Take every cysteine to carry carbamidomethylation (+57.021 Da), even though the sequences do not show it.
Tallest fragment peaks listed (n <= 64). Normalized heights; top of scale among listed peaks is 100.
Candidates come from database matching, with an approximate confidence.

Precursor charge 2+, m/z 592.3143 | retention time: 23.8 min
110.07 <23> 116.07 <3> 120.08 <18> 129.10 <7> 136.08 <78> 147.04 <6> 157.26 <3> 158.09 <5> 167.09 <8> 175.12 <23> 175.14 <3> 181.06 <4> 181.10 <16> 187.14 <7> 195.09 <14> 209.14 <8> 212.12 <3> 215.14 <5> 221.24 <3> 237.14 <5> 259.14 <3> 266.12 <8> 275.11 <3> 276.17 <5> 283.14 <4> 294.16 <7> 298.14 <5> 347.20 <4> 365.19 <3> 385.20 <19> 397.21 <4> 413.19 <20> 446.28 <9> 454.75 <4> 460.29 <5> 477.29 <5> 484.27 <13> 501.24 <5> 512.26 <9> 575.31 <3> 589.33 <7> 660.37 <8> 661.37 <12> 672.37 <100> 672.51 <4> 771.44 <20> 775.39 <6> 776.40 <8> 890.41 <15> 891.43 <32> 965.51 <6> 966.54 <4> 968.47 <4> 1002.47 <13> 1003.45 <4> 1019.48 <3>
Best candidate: FAGHVPEAVTR (secure)
Modifications: none
Molecular formula: C53H82N16O15
Precursor error: -0.4 ppm
Bonds covered: 8 of 10
Source protein: Alpha-N-acetylglucosaminidase (NAGLU, P54802)
Location: 245-255
Organism: Homo sapiens
Observed mass: 1182.614 Da
Cleavage: one end was not made by the enzyme
Matched peaks:
175.12 y1 +R
276.17 y2 +T
446.28 y4 +AV
575.31 y5 +E
672.37 y6 +P
771.44 y7 +V
454.75 y8++ +H
965.51 y9 +G
413.19 b4
512.26 b5 +V
158.09 y1-NH3
259.14 y2-NH3
385.20 a4
484.27 a5
266.12 internal AGH
294.16 internal GHV
298.14 internal PEA
365.19 internal AGHV
397.21 internal VPEA
110.07 imm(H)
120.08 imm(F)

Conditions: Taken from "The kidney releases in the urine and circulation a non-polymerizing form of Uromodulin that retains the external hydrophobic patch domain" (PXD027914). Organism: Homo sapiens. Sample conditions: material: urine; method: Orbitrap Exploris 480, FAIMS 3 compensation voltages, 180 min gradient. Enzymatic digestion was performed using trypsin. For these spectra the fragmentation method was HCD.